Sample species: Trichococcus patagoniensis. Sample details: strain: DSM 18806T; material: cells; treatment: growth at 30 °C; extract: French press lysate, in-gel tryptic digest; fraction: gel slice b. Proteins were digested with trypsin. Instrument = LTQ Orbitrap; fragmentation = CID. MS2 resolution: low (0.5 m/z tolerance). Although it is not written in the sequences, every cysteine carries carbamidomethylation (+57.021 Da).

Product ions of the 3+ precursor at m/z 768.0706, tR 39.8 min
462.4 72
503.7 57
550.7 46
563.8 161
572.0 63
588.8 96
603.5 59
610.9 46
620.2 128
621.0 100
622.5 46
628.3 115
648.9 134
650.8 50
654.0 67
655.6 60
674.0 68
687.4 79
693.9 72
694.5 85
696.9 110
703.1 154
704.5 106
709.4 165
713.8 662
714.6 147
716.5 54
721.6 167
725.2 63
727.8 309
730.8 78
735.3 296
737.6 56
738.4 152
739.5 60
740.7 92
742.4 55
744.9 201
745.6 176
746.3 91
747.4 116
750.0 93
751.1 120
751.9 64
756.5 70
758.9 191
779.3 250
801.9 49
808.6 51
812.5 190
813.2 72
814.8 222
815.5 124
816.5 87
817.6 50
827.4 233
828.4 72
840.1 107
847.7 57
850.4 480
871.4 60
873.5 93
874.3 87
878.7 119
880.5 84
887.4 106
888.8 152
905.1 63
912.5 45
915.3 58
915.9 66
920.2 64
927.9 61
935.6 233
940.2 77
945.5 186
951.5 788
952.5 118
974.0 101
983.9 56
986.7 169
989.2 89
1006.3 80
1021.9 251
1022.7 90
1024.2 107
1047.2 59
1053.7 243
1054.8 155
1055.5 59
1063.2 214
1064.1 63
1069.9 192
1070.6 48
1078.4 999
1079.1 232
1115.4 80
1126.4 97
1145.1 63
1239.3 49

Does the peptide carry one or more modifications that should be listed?
Yes. Reportable: oxidation on M14.

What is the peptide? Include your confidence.
- RVPPMFVPMAIGNM(ox)AAGNTAIK | secure, 99%

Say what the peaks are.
{"563.8": "b10++", "588.8": "y12++", "620.2": "b11++", "648.9": "b12++", "738.4": "y15++", "814.8": "b15++", "827.4": "b7", "828.4": "b7 M+1", "850.4": "b16++", "986.7": "b19++", "1006.3": "y10", "1021.9": "b20++", "1024.2": "y20++", "1078.4": "b21++", "1126.4": "b10"}